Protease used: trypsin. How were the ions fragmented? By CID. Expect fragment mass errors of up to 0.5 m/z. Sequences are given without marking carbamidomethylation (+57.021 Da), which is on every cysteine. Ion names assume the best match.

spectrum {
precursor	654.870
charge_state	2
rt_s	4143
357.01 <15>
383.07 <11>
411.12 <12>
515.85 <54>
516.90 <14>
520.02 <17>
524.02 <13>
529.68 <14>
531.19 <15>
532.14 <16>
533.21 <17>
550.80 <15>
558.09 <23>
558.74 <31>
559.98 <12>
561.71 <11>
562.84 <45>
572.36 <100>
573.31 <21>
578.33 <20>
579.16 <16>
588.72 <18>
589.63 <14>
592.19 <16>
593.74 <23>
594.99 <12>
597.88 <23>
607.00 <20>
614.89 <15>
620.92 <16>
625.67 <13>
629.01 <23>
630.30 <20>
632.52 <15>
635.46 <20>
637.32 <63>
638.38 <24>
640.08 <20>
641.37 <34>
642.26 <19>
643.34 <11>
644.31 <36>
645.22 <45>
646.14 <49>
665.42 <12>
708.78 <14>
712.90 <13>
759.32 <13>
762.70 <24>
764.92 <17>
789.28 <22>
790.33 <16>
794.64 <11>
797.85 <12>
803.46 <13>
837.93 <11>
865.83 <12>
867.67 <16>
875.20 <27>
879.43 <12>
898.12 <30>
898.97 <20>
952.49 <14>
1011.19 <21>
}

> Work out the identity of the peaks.
  383.07 a(4)+
  411.12 b(4)+
  515.85 b(11)++
  520.02 y(5)+
  562.84 y(11)++
  572.36 b(12)++
  607.00 y(6)+
  645.22 b(6)+
  789.28 b(8)+
  898.12 y(9)+
  898.97 y(9)+ isotope
  1011.19 y(10)+

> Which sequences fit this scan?
  LALLPHGSPSGLF (99%)

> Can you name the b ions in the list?
b4, b6, b8, b11 and b12.

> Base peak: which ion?
It is b(12)++ at m/z 572.36: the first 12 residues (LALLPHGSPSGL), charge 2+.

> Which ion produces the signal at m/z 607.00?
m/z 607.00 = y(6)+; the last 6 residues (SPSGLF), charge 1+.